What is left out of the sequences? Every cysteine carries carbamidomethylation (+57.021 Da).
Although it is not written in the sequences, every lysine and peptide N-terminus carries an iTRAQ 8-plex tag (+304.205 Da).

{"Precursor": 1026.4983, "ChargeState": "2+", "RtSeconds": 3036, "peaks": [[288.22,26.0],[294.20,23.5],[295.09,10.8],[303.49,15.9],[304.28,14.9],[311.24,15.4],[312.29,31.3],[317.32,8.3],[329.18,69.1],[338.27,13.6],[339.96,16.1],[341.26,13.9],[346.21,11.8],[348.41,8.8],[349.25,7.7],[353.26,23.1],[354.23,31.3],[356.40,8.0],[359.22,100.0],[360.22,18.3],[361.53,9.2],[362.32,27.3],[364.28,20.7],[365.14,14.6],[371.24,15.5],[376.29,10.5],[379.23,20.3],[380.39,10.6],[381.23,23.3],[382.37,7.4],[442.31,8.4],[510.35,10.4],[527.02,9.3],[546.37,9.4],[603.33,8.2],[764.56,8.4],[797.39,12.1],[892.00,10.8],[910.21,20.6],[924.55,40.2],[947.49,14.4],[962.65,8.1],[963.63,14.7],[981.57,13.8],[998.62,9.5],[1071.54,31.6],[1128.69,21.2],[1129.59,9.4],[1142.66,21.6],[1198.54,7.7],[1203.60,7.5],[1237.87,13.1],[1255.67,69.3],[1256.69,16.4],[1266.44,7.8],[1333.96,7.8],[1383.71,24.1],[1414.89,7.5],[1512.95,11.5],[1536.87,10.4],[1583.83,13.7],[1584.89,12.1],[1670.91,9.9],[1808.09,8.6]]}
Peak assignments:
* 797.39 = y7
* 924.55 = b6
* 981.57 = y9
* 1071.54 = b7
* 1142.66 = b8
* 1255.67 = b9
* 1256.69 = b9 M+1
* 1383.71 = b10
* 1583.83 = b12
* 1584.89 = b12 M+1
* 1670.91 = b13
Candidates:
- FQSSAVM(ox)ALQEASEAY	0.99
Elemental formula: C82[13C]7H138N21[15N]O31S
Precursor mass error: -0.2 ppm
Matched intensity: 23%
Backbone bonds with an ion: 7 of 15
Source protein: Histone H3 (H3c13, A6KLN8)
Position in protein: 85-100
Observed mass: 2050.982 Da
Specificity: one end was not made by the enzyme

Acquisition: Source species: Rattus rattus. Sample details: material: INS-1E insulinoma cells; strain: INS-1E. Digestion of the proteins employed trypsin. MS2 spectra: CID, acquired on LTQ Orbitrap Velos. Low-resolution MS/MS; allow 0.5 m/z on fragment masses.